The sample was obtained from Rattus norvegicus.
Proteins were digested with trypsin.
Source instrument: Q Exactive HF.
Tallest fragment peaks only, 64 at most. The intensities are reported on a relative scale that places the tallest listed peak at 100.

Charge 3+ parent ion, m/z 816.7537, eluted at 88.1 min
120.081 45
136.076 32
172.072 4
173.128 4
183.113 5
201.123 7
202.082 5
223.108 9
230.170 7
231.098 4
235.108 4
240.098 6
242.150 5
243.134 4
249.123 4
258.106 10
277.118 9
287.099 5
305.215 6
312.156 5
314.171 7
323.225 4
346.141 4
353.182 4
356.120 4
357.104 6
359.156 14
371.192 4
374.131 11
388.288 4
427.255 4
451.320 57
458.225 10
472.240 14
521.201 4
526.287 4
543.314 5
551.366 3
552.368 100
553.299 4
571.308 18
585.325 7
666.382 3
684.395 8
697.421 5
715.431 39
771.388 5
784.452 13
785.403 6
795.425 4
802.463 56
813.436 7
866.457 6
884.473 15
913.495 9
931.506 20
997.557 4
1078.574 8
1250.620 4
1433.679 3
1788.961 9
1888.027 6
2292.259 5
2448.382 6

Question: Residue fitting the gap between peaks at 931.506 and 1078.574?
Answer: The gap comes to 147.068. The residue that fits is phenylalanine (F), residue mass 147.068.

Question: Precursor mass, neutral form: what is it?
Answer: 2447.239 Da, found by subtracting 1.00728 from the m/z and multiplying the difference by 3.

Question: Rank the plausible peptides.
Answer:
1. VTEQLIEAISNGDFESYTK(tmtpro) | 99%

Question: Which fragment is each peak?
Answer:
- y2, 552.368
- y1, 451.320
- y4, 802.463
- imm F, 120.081
- y3, 715.431
- imm Y, 136.076
- y5, 931.506
- b5, 571.308
- b8, 884.473
- internal-TEQL, 472.240
- internal-TEQ, 359.156
- y4-H2O, 784.452
- internal-SNGD, 374.131
- b4, 458.225
- internal-EQ, 258.106
- y5-H2O, 913.495
- internal-FE, 277.118
- b6, 684.395
- y6, 1078.574
- b7, 813.436
- internal-IEA, 314.171
- b2, 201.123
- b8-H2O, 866.457
- whole tag, 305.215
- internal-EQ-H2O, 240.098
- b2-H2O, 183.113
- b3-H2O, 312.156
- a5, 543.314
- internal-NGD, 287.099
- internal-SN, 202.082
- y3-H2O, 697.421
- internal-QL, 242.150
- b5-H2O, 553.299
- internal-LIEA, 427.255
- internal-EQL-H2O, 353.182
- b9, 997.557
- internal-IE, 243.134
- internal-EQL, 371.192
- a2, 173.128
- internal-TE, 231.098
- b7-H2O, 795.425
- internal-NG, 172.072
- y8, 1250.620
- internal-FE-CO, 249.123
- b6-H2O, 666.382
- y10-H2O, 1433.679